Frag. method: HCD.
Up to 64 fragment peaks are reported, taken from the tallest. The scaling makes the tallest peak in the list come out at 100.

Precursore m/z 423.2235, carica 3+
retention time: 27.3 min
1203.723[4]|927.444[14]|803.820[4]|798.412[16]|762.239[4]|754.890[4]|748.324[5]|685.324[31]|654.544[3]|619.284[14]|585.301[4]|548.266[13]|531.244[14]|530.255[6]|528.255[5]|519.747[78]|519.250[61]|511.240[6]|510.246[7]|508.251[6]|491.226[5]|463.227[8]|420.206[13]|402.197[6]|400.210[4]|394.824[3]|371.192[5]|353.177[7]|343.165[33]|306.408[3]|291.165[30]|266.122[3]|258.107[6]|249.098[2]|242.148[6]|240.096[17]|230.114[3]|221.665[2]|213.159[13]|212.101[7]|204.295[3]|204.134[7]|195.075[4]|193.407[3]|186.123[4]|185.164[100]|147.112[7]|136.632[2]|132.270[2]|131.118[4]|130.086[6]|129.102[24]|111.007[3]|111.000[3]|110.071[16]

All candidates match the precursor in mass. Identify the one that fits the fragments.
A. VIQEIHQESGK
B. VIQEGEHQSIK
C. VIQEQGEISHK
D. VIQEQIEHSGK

A; VIQEIHQESGK.

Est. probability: 0.99
Fragment ions:
110.071,imm(H)
129.102,y_1-H2O+
130.086,y_1-NH3+
147.112,y_1+
185.164,a_2+
186.123,y_2-H2O+
204.134,y_2+
213.159,b_2+
230.114,internal QE-CO
240.096,internal QE-H2O
242.148,internal IQ
258.107,internal QE
266.122,y_5-NH3++
291.165,y_3+
343.165,y_6++
353.177,internal IQE-H2O
371.192,internal IQE
402.197,y_4-H2O+
420.206,y_4+
508.251,internal QEIH
519.250,y_9-H2O++
519.747,y_9-NH3++
528.255,y_9++
530.255,y_5-H2O+
531.244,y_5-NH3+
548.266,y_5+
685.324,y_6+
798.412,y_7+
927.444,y_8+